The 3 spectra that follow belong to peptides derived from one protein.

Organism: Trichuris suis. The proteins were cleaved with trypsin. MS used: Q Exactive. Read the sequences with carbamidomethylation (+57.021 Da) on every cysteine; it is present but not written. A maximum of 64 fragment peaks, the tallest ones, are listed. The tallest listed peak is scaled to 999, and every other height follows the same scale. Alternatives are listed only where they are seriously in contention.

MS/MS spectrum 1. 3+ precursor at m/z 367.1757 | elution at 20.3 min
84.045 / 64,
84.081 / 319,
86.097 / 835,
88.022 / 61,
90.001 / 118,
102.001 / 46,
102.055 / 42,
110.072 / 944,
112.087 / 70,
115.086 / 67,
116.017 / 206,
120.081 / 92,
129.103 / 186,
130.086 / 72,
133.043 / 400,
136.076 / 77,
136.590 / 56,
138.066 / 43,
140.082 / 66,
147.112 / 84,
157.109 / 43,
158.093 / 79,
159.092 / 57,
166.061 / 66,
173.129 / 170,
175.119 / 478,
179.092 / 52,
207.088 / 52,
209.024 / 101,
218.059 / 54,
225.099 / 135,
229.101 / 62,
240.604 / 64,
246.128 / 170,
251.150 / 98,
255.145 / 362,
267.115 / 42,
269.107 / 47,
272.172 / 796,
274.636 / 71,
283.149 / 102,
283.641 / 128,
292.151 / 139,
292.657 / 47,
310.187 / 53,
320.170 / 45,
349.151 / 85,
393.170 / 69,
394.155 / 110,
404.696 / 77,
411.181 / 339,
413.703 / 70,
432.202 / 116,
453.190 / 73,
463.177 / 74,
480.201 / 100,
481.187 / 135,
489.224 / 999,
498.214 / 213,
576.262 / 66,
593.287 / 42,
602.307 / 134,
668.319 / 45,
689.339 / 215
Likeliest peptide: CIHSIGCPR
Match confidence: confident
Peak identities: 175.119 is y1 | 272.172 is y2 | 136.590 is y2++ | 432.202 is y3 | 489.224 is y4 | 602.307 is y5 | 689.339 is y6 | 413.703 is y7++ | 411.181 is b3 | 498.214 is b4 | 668.319 is b6 | 157.109 is y1-H2O | 158.093 is y1-NH3 | 255.145 is y2-NH3 | 404.696 is y7-H2O++ | 393.170 is b3-H2O | 480.201 is b4-H2O | 240.604 is b4-H2O++ | 593.287 is b5-H2O | 133.043 is a1 | 246.128 is a2 | 207.088 is internal HS-H2O | 218.059 is internal GC | 225.099 is internal HS | 251.150 is internal IH | 86.097 is imm. L/I | 110.072 is imm. H | 112.087 is imm. R-NH3

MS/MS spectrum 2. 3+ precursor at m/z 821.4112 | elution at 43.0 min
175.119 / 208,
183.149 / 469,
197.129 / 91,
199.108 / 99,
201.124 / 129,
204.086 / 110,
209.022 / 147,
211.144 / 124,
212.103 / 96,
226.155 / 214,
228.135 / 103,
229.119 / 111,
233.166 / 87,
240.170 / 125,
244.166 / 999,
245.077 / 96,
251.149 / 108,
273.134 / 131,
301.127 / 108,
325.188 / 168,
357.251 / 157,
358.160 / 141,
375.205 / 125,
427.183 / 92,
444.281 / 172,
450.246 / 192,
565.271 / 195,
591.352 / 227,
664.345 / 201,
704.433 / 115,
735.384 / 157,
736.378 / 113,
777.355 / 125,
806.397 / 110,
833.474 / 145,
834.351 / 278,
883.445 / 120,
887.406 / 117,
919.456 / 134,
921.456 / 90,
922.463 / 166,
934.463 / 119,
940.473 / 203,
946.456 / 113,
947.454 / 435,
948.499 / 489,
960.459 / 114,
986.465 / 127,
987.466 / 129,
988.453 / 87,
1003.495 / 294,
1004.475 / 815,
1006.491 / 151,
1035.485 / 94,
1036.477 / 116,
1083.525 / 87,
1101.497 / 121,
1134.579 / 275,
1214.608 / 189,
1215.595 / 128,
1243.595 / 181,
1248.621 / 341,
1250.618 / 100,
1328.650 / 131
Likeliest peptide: KGTIN[Deamidated]M[Oxidation]DGLGPINWDELFSLPK
Match confidence: probable
Peak identities: 244.166 is y2 | 357.251 is y3 | 444.281 is y4 | 591.352 is y5 | 704.433 is y6 | 833.474 is y7 | 948.499 is y8 | 1134.579 is y9 | 1248.621 is y10 | 777.355 is b7 | 834.351 is b8 | 947.454 is b9 | 1004.475 is b10 | 1214.608 is b12 | 1328.650 is b13 | 226.155 is y2-H2O | 940.473 is b10-CH4SO | 986.465 is b10-H2O | 1083.525 is b11-H2O | 919.456 is a9 | 183.149 is internal PI-CO | 201.124 is internal SL | 211.144 is internal PI | 228.135 is internal IN | 229.119 is internal IN[Deamidated] | 245.077 is internal DE | 273.134 is internal NW-CO | 301.127 is internal NW | 325.188 is internal PIN | 358.160 is internal DEL | 987.466 is b10-H2O 13C

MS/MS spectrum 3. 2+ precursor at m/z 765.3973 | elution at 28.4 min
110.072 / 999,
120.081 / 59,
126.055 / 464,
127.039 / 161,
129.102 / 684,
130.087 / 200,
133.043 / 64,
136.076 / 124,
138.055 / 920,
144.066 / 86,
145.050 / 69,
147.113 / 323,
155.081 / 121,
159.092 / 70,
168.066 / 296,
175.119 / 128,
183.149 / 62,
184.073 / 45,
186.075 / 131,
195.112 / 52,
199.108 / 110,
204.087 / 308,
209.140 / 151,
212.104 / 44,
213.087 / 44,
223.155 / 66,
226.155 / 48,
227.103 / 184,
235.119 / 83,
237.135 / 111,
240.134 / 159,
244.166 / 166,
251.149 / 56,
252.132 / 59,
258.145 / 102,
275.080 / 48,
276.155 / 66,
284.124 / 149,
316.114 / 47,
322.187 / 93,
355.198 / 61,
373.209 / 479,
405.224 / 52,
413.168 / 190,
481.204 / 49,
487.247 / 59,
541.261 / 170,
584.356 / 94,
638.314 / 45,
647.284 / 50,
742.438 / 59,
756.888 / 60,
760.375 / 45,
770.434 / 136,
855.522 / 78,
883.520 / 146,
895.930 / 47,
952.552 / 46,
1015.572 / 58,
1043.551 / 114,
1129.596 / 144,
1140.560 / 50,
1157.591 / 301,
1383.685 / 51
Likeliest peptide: RVISQWLCNPEK
Match confidence: confident
Peak identities: 147.113 is y1 | 276.155 is y2 | 373.209 is y3 | 487.247 is y4 | 647.284 is y5 | 760.375 is y6 | 584.356 is b5 | 770.434 is b6 | 883.520 is b7 | 1043.551 is b8 | 1157.591 is b9 | 1383.685 is b11 | 129.102 is y1-H2O | 130.087 is y1-NH3 | 258.145 is y2-H2O | 355.198 is y3-H2O | 1140.560 is b9-NH3 | 742.438 is a6 | 855.522 is a7 | 1129.596 is a9 | 756.888 is parent-NH3++ | 133.043 is imm. C(cam) | 159.092 is imm. W

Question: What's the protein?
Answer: phosphoenolpyruvate carboxykinase (GTP) (M513_02015, A0A085MIT4).

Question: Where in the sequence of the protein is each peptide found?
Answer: CIHSIGCPR (207-215), RVISQWLCNPEK (238-249), KGTINMDGLGPINWDELFSLPK (594-615).

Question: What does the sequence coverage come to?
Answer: 43 out of 655 residues (7%).